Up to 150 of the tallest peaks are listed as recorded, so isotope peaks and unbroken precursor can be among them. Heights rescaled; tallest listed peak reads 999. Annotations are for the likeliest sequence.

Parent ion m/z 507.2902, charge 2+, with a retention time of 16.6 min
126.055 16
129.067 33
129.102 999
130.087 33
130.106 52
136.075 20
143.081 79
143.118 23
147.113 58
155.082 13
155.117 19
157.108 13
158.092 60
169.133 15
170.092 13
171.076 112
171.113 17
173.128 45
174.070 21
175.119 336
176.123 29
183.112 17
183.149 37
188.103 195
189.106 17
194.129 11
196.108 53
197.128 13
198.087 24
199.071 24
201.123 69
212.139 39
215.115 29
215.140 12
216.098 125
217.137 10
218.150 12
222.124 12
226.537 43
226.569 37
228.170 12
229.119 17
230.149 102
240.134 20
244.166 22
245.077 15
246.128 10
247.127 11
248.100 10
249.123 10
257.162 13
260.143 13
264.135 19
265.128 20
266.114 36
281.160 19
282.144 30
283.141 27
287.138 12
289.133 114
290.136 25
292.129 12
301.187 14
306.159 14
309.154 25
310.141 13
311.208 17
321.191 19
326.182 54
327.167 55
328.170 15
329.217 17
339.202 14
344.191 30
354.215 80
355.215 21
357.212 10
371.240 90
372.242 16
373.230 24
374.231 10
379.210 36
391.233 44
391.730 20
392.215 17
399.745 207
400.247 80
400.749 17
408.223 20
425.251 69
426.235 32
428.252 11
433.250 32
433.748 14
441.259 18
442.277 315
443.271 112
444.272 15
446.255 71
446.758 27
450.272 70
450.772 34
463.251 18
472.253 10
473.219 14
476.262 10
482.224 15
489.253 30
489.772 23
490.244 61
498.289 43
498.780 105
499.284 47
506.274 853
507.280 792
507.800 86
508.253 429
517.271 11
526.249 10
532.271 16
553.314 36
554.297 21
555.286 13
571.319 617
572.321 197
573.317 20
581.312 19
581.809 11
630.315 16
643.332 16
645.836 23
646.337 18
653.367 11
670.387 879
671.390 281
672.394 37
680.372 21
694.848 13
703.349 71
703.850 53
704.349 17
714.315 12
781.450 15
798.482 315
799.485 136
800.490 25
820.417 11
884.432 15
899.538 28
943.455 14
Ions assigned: y1-H2O+ (157.108); y1-NH3+ (158.092); PV-CO internal (169.133); y1+ (175.119); y1+ isotope (176.123); a2+ (188.103); a2+ isotope (189.106); PV internal (197.128); b2-H2O+ (198.087); b2-NH3+ (199.071); VE-CO internal (201.123); TK-H2O internal (212.139); b2+ (216.098); KV internal (228.170); VE internal (229.119); TK internal (230.149); y2-NH3+ (257.162); TKV-H2O internal (311.208); b3-H2O+ (326.182); b3-NH3+ (327.167); b3-NH3+ isotope (328.170); TKV internal (329.217); KVE-H2O internal (339.202); b3+ (344.191); y3-NH3+ (354.215); y3-NH3+ isotope (355.215); KVE internal (357.212); y3+ (371.240); y3+ isotope (372.242); y7-NH3++ (391.233); y7++ (399.745); y7++ isotope (400.247); y7++ 2nd isotope (400.749); b4-H2O+ (425.251); b4-NH3+ (426.235); KVEA internal (428.252); y8-H2O++ (441.259); y4+ (442.277); y8++ (450.272); y8++ isotope (450.772); precursor-H2O++ (498.289); precursor-NH3++ (498.780); precursor-NH3++ isotope (499.284); y5-H2O+ (553.314); b5-H2O+ (554.297); y5+ (571.319); y5+ isotope (572.321); y6-NH3+ (653.367); y6+ (670.387); y6+ isotope (671.390); y6+ 2nd isotope (672.394); y7-NH3+ (781.450); y7+ (798.482); y7+ isotope (799.485); y7+ 2nd isotope (800.490); y8+ (899.538)
Candidate peptides:
  NTKVEAPVR [99%]
Mods: none
Elemental formula: C43H76N14O14
Monoisotopic mass: 1012.5665 Da
Mass error: -0.7 ppm
Intensity explained: 49%
Taxon: Fervidobacterium pennivorans
Neutral mass: 1012.566 Da
Stretches of unproven order: P7-V8

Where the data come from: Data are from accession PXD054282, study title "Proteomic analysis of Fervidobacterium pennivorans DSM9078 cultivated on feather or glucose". Sample species: Fervidobacterium pennivorans DSM 9078. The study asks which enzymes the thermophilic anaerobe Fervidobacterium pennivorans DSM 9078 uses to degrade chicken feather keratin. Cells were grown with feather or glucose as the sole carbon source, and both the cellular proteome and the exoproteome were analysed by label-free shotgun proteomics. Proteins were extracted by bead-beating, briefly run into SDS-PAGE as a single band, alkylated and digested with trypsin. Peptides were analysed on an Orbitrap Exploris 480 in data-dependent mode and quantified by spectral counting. Recorded for this sample: strain: DSM 9078; genome: CP003260. The protease here was trypsin. MS used: Orbitrap Exploris 480.